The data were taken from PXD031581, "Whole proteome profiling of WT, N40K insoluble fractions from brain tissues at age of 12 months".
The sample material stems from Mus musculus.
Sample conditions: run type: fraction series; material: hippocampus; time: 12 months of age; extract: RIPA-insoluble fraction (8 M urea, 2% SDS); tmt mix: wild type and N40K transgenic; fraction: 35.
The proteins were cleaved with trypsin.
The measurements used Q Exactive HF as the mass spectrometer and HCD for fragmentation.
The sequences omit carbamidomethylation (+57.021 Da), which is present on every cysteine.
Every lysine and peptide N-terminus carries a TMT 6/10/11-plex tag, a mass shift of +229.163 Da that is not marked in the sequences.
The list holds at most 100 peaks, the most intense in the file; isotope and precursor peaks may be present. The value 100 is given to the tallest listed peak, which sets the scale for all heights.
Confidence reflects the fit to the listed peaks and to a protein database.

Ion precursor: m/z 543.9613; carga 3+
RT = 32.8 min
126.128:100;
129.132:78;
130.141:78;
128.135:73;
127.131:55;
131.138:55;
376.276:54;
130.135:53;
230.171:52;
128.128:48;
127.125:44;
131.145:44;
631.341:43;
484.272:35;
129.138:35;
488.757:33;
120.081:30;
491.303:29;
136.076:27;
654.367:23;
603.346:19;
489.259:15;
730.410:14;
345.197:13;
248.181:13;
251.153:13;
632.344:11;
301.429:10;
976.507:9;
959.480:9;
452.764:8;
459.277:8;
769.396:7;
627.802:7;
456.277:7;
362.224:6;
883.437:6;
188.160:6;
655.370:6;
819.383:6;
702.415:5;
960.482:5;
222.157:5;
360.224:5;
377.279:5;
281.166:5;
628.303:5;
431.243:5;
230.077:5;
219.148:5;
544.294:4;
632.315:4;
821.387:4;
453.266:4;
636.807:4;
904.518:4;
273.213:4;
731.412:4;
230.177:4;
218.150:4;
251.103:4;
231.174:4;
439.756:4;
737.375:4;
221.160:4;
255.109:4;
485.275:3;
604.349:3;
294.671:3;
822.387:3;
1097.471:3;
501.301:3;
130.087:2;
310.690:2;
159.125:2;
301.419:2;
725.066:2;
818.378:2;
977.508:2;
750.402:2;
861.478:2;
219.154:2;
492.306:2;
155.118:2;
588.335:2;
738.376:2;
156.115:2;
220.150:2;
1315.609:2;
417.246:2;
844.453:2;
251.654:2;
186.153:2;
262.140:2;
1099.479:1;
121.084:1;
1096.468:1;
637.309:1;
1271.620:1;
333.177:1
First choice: DRFVNDYDK (0.99)
Calculated monoisotopic mass: 1628.8564 Da | Share of listed intensity explained: 84% | Bond coverage: 7 of 8 | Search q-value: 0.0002 | Source protein: Reticulocalbin-2 (Rcn2, Q8BP92) | Protein positions: 236-244 | Taxon: Mus musculus
Annotation: 120.081 -> Imm-F, 121.084 -> Imm-F 13C, 126.128 -> reporter, 127.125 -> reporter, 127.131 -> reporter, 128.128 -> reporter, 128.135 -> reporter, 129.132 -> reporter, 129.138 -> reporter, 130.135 -> reporter, 130.141 -> reporter, 131.138 -> reporter, 131.145 -> reporter, 136.076 -> Imm-Y, 230.077 -> internal ND, 230.171 -> cleaved tag, 231.174 -> cleaved tag 13C, 251.153 -> b2^2, 251.654 -> b2^2 13C, 345.197 -> b1, 376.276 -> y1, 377.279 -> y1 13C, 431.243 -> b5^2, 484.272 -> b2-NH3, 485.275 -> b2-NH3 13C, 488.757 -> b6^2, 489.259 -> b6^2 13C, 491.303 -> y2, 492.306 -> y2 13C, 501.301 -> b2, 627.802 -> b8^2, 628.303 -> b8^2 13C, 631.341 -> b3-NH3, 632.344 -> b3-NH3 13C, 654.367 -> y3, 655.370 -> y3 13C, 730.410 -> b4-NH3, 731.412 -> b4-NH3 13C, 769.396 -> y4, 844.453 -> b5-NH3, 861.478 -> b5, 883.437 -> y5, 959.480 -> b6-NH3, 960.482 -> b6-NH3 13C, 976.507 -> b6, 977.508 -> b6 13C